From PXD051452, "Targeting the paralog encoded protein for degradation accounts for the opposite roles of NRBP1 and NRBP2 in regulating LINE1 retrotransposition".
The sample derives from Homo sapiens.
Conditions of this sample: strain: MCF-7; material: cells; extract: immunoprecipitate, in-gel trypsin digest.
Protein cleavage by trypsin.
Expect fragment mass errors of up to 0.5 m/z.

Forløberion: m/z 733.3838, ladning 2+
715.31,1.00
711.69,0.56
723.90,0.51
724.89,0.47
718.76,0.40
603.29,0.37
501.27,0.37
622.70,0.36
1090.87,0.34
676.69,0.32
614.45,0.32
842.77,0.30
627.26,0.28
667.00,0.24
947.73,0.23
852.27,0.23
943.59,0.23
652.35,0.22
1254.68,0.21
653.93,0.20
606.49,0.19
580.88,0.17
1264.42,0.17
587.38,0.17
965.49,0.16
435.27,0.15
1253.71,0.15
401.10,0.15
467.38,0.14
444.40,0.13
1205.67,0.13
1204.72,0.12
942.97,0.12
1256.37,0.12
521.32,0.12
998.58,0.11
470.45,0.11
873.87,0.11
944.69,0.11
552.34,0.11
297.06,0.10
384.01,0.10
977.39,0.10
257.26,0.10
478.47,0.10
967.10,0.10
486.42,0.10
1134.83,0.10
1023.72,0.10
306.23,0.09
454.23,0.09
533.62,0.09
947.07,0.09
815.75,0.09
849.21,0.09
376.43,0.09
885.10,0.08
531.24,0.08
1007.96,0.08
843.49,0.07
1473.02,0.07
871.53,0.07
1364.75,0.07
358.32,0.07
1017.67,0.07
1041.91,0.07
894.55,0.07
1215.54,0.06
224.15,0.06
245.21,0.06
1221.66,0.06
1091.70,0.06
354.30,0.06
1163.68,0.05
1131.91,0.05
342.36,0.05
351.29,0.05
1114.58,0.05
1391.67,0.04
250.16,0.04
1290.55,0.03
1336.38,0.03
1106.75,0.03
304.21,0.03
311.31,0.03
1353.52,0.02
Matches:
1. IVM[+31.9898]FTIDIGEAPK (highly likely, 90%)
Mass error: -0.3 ppm
Cleavages seen: 8 of 12
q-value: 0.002
Organism: Homo sapiens
Neutral mass: 1464.753 Da
Marked peaks:
444.40 → y4
501.27 → y5 +G
614.45 → y6 +I
842.77 → y8 +ID
943.59 → y9 +T
1090.87 → y10 +F
1253.71 → y11 +M[+31.9898]
676.69 → y12(2+) +V
376.43 → b3 +IVM[+31.9898]
965.49 → b8
358.32 → b3-H2O
606.49 → b5-H2O
1204.72 → b11-H2O
723.90 → precursor-H2O(2+)
944.69 → y9 M+1
1091.70 → y10 M+1